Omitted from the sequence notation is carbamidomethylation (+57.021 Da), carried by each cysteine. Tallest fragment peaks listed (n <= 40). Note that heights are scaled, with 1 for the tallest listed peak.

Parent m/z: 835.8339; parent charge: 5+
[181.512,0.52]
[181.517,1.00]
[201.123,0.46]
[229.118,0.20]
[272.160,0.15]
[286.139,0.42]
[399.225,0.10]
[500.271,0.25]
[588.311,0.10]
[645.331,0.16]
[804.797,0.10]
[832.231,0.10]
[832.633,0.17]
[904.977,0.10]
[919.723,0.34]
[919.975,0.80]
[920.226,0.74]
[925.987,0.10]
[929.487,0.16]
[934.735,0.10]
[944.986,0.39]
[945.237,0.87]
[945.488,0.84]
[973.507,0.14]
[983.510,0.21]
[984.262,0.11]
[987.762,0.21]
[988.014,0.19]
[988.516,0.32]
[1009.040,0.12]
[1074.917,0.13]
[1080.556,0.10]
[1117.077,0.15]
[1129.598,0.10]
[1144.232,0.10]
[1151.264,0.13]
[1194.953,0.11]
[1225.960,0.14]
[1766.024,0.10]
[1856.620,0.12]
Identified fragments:
y6: 588.31
y7: 645.33
y32+++: 1225.96
b2: 229.12
b3: 286.14
b4: 399.23
b5: 500.27
y10-CH4SO: 988.52
a2: 201.12
parent-H2O^5: 832.23
Matches: {"DLGLTPEDDFVLRVVQFSELLAIRHCVFLM(ox)GPTGTGR": 0.60}

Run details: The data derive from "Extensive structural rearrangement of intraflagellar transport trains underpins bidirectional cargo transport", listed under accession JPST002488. The sample originates from Chlamydomonas reinhardtii. The sample: strain: CC-4422 (dhc1b-3, mt+); genotype: dhc1b-3 temperature-sensitive dynein-2 heavy chain mutant; material: cilia; treatment: 34 °C for 10 hours, in situ DSSO cross-linking; medium: Tris-acetate-phosphate (TAP); extract: DSSO cross-linked peptides, size exclusion chromatography fraction; fraction: SEC B2. Enzymatic digestion was performed using trypsin. Spectra from Orbitrap Eclipse.